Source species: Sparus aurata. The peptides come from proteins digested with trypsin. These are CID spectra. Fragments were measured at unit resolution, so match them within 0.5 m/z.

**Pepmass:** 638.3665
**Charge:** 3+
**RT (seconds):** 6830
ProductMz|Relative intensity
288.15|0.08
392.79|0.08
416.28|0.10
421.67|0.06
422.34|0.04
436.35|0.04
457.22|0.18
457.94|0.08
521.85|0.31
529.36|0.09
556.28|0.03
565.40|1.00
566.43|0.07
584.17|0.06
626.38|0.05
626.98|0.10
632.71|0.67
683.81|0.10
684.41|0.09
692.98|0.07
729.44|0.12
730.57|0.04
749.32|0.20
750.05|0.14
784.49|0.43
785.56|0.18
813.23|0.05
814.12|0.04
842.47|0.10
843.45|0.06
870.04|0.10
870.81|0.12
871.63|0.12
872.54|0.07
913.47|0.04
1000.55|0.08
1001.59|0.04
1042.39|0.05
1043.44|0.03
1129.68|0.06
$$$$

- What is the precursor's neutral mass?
  The neutral mass is 1912.078 Da, from (m/z − 1.00728) × 3.

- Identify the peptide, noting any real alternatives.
  1. [TMT6plex]-EASLVIAESPSALQLR - 99%

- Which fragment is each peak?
  y(2) (288.15), y(7) 2+ (392.79), y(3) (416.28), y(8) 2+ (436.35), b(8) 2+ (521.85), y(4) (529.36), b(9)-H2O 2+ (556.28), b(9) 2+ (565.40), p-H2O 3+ (632.71), b(12)-H2O 2+ (683.81), b(12) 2+ (692.98), b(5) (729.44), b(5) 13C (730.57), b(13) 2+ (749.32), y(7) (784.49), y(7) 13C (785.56), b(6) (842.47), b(6) 13C (843.45), b(15) 2+ (870.04), y(8) (871.63), y(8) 13C (872.54), b(7) (913.47), y(9) (1000.55), y(9) 13C (1001.59), b(9) (1129.68)

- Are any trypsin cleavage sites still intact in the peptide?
  No missed cleavages.